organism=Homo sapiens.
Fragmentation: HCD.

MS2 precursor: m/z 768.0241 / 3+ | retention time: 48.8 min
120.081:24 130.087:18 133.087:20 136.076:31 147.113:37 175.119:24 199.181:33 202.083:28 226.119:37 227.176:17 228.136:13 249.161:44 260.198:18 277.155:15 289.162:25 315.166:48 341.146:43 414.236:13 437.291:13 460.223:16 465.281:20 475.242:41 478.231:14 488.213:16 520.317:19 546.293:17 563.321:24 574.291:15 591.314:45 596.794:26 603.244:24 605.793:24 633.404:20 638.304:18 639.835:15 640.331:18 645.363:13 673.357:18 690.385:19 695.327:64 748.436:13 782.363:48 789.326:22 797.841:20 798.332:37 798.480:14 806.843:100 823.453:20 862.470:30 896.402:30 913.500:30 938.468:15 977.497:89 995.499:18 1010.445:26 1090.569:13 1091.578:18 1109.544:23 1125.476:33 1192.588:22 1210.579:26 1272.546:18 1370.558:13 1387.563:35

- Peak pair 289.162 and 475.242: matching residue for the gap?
  The spacing comes out at 186.080. That corresponds to tryptophan (W), residue mass 186.079.

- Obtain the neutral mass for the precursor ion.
  The calculation (m/z − 1.00728) × 3 returns 2301.050 Da.

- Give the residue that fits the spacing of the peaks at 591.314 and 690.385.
  Difference 99.071, in line with valine (V) (residue mass 99.068).

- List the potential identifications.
  YLSNIVPQDFDNNSGYWNR (99%)

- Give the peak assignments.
    120.081 F immonium
  136.076 Y immonium
  175.119 y1+
  202.083 internal SN
  226.119 internal PQ
  228.136 internal NI
  249.161 a2+
  277.155 b2+
  289.162 y2+
  315.166 internal LSN
  341.146 internal PQD
  414.236 internal SNIV
  460.223 b4-H2O+
  475.242 y3+
  478.231 b4+
  488.213 internal PQDF
  563.321 a5+
  574.291 b5-NH3+
  591.314 b5+
  603.244 internal PQDFD
  638.304 y4+
  673.357 b6-NH3+
  690.385 b6+
  695.327 y5+
  782.363 y6+
  797.841 y13-H2O++
  798.332 y13-NH3++
  806.843 y13++
  896.402 y7+
  1010.445 y8+
  1125.476 y9+
  1272.546 y10+
  1387.563 y11+

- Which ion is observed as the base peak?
  The peak at m/z 806.843 is assigned to y13++, which represents the last 13 residues (PQDFDNNSGYWNR), charge 2+.